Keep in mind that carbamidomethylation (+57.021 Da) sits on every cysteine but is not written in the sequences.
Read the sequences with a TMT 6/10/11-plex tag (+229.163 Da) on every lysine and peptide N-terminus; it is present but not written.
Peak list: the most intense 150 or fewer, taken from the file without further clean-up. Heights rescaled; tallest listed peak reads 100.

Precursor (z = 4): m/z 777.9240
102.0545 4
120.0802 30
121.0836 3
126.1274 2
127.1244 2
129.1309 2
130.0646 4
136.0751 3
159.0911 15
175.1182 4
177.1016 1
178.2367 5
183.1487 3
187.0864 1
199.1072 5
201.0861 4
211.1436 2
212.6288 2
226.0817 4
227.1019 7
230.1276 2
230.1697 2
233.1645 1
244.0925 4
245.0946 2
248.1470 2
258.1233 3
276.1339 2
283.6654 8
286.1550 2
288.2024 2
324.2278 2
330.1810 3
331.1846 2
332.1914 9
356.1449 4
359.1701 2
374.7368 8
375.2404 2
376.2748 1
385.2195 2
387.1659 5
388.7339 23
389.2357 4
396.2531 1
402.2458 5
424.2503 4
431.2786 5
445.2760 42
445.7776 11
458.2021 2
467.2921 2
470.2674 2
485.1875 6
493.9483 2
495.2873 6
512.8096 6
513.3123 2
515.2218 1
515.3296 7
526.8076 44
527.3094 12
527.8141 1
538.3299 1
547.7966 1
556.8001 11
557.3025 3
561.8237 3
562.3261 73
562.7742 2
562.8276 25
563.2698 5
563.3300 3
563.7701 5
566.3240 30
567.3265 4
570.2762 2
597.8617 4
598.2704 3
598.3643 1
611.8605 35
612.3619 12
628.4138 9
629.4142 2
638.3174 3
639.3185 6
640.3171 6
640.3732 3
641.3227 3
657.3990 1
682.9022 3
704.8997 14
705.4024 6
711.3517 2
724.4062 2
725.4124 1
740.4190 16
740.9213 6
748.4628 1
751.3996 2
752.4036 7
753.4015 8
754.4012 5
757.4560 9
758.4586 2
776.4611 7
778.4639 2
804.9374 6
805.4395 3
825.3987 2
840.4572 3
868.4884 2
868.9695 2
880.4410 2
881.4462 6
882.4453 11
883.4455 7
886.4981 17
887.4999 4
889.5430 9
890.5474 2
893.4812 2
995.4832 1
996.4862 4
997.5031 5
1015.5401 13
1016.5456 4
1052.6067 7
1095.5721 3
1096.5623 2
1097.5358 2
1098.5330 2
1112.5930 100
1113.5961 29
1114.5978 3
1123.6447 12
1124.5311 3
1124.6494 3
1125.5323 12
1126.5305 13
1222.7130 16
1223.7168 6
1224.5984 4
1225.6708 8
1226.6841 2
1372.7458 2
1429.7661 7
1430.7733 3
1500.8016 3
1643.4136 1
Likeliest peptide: GHAAPILYAVWAEAGFLPEEELLNLR
Estimated probability: 99%
Mods: only the fixed ones
Elemental formula: C143[13C]4H223N34[15N]O39
Calculated mass: 3107.6647 Da
Precursor error: +0.7 ppm
Bonds covered: 24 of 25
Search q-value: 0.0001
Protein match: Transketolase (TKT, A0ABI7YVR3)
Species: Felis catus
Explained peaks: E immonium (102.05) | F immonium (120.08) | F immonium isotope (121.08) | tag reporter (126.13) | tag reporter (127.12) | tag reporter (129.13) | Y immonium (136.08) | W immonium (159.09) | y1 (175.12) | int(PI-CO) (183.15) | int(PE-CO) (199.11) | int(AE) (201.09) | int(PI) (211.14) | b2^2+ (212.63) | int(PE) (227.10) | int(WA-CO) (230.13) | intact tag (230.17) | b3^2+ (248.15) | int(WA) (258.12) | int(AGF) (276.13) | b4^2+ (283.67) | int(VW) (286.16) | y2 (288.20) | int(PIL) (324.23) | b5^2+ (332.19) | int(PEE) (356.14) | y3-NH3 (385.22) | int(WAE) (387.17) | b6^2+ (388.73) | b6^2+ isotope (389.24) | a2 (396.25) | y3 (402.25) | b2 (424.25) | b7^2+ (445.28) | b7^2+ isotope (445.78) | int(WAEA) (458.20) | a3 (467.29) | int(PEEE) (485.19) | b3 (495.29) | y4 (515.33) | b8^2+ (526.81) | b8^2+ isotope (527.31) | b8^2+ 2nd isotope (527.81) | a4 (538.33) | y9-H2O^2+ (547.80) | y9^2+ (556.80) | y9^2+ isotope (557.30) | b9^2+ (562.33) | b9^2+ isotope (562.83) | b9^2+ 2nd isotope (563.33) | b4 (566.32) | b4 isotope (567.33) | int(PEEEL) (598.27) | b10^2+ (611.86) | b10^2+ isotope (612.36) | y5 (628.41) | y5 isotope (629.41) | int(PILYAV) (657.40) | b11^2+ (704.90) | b11^2+ isotope (705.40) | int(PEEELL) (711.35) | b12^2+ (740.42) | b12^2+ isotope (740.92) | y6 (757.46) | y6 isotope (758.46) | b13^2+ (804.94) | b13^2+ isotope (805.44) | b14^2+ (840.46) | y7-H2O (868.49) | b15^2+ (868.97) | y7 (886.50) | y7 isotope (887.50) | b7 (889.54) | b7 isotope (890.55) | y8 (1015.54) | y8 isotope (1016.55) | b8 (1052.61) | y9-NH3 (1095.57) | y9 (1112.59) | y9 isotope (1113.60) | y9 2nd isotope (1114.60) | b9 (1123.64) | b9 isotope (1124.65) | b10 (1222.71) | b10 isotope (1223.72) | y10 (1225.67) | y10 isotope (1226.68) | y11 (1372.75) | y12 (1429.77) | y12 isotope (1430.77) | y13 (1500.80)

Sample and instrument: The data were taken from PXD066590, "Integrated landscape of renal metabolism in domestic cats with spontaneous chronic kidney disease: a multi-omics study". In terms of species, the sample is from Felis catus. The sample: material: kidney medulla. Proteins were digested with trypsin. Recorded on Orbitrap Fusion Lumos.